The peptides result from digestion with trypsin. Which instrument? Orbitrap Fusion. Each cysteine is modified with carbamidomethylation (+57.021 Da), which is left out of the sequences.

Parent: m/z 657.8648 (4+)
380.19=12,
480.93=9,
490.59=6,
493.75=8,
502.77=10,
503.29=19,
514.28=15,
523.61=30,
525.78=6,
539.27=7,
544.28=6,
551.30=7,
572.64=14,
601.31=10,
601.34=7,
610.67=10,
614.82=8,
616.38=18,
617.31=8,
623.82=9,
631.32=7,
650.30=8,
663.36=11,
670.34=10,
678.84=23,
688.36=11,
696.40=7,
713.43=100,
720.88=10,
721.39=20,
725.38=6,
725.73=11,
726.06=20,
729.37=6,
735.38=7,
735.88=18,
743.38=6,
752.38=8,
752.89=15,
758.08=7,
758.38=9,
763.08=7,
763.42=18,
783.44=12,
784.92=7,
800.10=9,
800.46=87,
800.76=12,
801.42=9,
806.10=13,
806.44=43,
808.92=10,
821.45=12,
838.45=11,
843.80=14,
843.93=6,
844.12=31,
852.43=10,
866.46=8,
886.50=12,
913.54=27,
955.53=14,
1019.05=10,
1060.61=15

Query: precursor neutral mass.
Taking the proton mass 1.00728 off the m/z and then multiplying by 4 gives 2627.430 Da.

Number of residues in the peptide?
It contains 23 residues.

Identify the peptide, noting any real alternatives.
VLEIHGAHGYLLHQFLSPLTNIR
Estimated probability: 99%

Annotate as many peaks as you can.
  503.29 y4
  616.38 y5
  713.43 y6
  800.46 y7
  913.54 y8
  1060.61 y9
  663.36 y11^2
  886.50 y15^2
  1019.05 y18^2
  725.38 y19^3
  763.08 y20^3
  806.10 y21^3
  843.80 y22^3
  539.27 b10^2
  720.88 b13^2
  480.93 b13^3
  784.92 b14^2
  523.61 b14^3
  572.64 b15^3
  696.40 y6-NH3
  783.44 y7-NH3
  380.19 internal EIH
  725.73 y19^3 M+1
  726.06 y19^3 M+2
  763.42 y20^3 M+1
  844.12 y22^3 M+1

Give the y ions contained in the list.
y4, y5, y6, y7, y8, y9, y11, y15, y18, y19, y20, y21 and y22.

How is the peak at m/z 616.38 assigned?
m/z 616.38 represents y5, namely the last 5 residues (LTNIR), charge 1+.